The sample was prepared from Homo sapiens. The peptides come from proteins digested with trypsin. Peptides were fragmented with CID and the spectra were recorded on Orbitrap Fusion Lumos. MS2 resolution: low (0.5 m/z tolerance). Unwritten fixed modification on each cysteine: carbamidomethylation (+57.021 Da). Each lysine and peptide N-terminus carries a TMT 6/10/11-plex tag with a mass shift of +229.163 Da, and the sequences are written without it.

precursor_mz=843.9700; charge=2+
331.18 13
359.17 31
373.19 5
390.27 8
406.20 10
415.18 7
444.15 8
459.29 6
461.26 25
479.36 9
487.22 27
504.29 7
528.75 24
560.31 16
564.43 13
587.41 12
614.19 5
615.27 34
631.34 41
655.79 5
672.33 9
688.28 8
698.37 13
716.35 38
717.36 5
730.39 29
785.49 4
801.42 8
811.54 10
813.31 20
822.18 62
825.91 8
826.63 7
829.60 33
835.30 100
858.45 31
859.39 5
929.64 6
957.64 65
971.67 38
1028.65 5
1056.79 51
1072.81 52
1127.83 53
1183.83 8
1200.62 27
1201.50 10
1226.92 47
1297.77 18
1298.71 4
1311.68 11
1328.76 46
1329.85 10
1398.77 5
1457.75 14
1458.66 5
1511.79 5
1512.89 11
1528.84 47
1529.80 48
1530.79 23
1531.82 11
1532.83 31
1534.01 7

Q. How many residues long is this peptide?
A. Residue count: 14.

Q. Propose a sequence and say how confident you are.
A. EQQTLQVAVATGGR, 99%

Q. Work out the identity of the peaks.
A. y4+ = 390.27; y5+ +A = 461.26; y6+ +V = 560.31; y7+ +A = 631.34; y8+ +V = 730.39; y9+ +Q = 858.45; y10+ +L = 971.67; y11+ +T = 1072.81; y12+ +Q = 1200.62; y13+ +Q = 1328.76; b1+ +E = 359.17; b2+ +Q = 487.22; b3+ +Q = 615.27; b4+ +T = 716.35; b5+ +L = 829.60; b6+ +Q = 957.64; b7+ +V = 1056.79; b8+ +A = 1127.83; b9+ +V = 1226.92; b10+ +A = 1297.77; b11+ +T = 1398.77; b13+ +GG = 1512.89; y4-NH3+ = 373.19; y5-NH3+ = 444.15; y13-NH3+ = 1311.68; y13-H2O++ = 655.79; b4-H2O+ = 698.37; b5-H2O+ = 811.54; a1+ = 331.18; a2+ = 459.29; a3+ = 587.41; a4+ = 688.28; a5+ = 801.42; a6+ = 929.64; a7+ = 1028.65; precursor-H2O++ = 835.30; b4+ M+1 = 717.36; y9+ M+1 = 859.39; y12+ M+1 = 1201.50; b10+ M+1 = 1298.71; y13+ M+1 = 1329.85

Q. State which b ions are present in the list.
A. b1, b2, b3, b4, b5, b6, b7, b8, b9, b10, b11 and b13.

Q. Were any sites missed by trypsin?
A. No missed sites.

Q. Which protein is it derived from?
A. Hexokinase-3 (HK3, P52790), residues 415 to 428.